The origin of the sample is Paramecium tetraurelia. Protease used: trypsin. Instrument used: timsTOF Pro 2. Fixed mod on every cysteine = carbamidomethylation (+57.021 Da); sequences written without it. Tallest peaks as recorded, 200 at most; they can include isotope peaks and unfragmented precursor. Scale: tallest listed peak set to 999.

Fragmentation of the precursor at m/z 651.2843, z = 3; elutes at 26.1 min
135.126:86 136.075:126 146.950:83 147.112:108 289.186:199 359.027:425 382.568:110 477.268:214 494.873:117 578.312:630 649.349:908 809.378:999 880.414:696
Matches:
1) AACTDYTTSTACATSTAAK - good
Formula: C77H126N22O33S2 | Monoisotopic mass: 1950.8299 Da | Share of listed intensity explained: 83% | Cleavages seen: 7 of 18 | Species: Paramecium tetraurelia | Order not fixed by the main ion series: A1-T10, S15-T16
Assigned peaks:
mz,ion
136.075,immonium Y
147.112,y1
289.186,y3
477.268,y5
578.312,y6
649.349,y7
809.378,y8
880.414,y9